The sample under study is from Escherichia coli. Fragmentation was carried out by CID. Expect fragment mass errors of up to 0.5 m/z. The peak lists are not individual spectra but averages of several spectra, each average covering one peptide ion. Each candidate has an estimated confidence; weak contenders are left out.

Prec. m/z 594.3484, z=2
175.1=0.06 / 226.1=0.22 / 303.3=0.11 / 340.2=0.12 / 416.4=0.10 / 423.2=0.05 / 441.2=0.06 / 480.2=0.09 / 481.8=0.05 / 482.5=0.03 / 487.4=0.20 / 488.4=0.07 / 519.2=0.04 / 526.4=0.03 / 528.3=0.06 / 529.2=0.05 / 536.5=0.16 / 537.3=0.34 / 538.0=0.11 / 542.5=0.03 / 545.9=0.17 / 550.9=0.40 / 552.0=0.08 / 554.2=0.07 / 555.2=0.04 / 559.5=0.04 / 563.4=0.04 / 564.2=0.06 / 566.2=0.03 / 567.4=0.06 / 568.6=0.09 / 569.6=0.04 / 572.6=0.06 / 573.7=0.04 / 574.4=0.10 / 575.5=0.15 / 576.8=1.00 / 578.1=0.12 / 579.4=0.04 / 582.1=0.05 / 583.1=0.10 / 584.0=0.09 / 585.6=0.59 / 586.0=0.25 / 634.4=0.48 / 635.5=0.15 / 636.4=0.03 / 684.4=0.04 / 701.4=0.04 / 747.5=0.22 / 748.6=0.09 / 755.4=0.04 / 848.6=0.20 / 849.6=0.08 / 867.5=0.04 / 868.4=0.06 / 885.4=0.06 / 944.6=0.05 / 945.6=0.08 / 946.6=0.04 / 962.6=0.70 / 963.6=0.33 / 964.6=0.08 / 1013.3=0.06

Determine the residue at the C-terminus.
Arginine, symbol R.

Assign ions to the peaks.
175.1 is y1; 303.3 is y2; 416.4 is y3; 487.4 is y4; 634.4 is y5; 747.5 is y6; 848.6 is y7; 962.6 is y8; 481.8 is y8^2; 545.9 is y9^2; 226.1 is b2; 340.2 is b3; 441.2 is b4; 554.2 is b5; 701.4 is b6; 885.4 is b8; 944.6 is y8-H2O; 945.6 is y8-NH3; 423.2 is b4-H2O; 537.3 is b5-NH3; 684.4 is b6-NH3; 755.4 is b7-NH3; 867.5 is b8-H2O; 868.4 is b8-NH3; 526.4 is a5; 585.6 is parent-H2O^2; 488.4 is y4 13C; 555.2 is b5 13C; 635.5 is y5 13C; 748.6 is y6 13C; 849.6 is y7 13C; 946.6 is y8-NH3 13C; 963.6 is y8 13C

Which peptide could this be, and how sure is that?
1) PQNTLFAIKR | firm, 99%

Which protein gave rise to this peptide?
Chaperone protein DnaK (dnaK, P0A6Y8), residues 62 to 71.

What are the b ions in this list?
b2, b3, b4, b5, b6 and b8.

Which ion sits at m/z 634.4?
The ion observed at m/z 634.4 is y5. It represents the last 5 residues (FAIKR), charge 1+.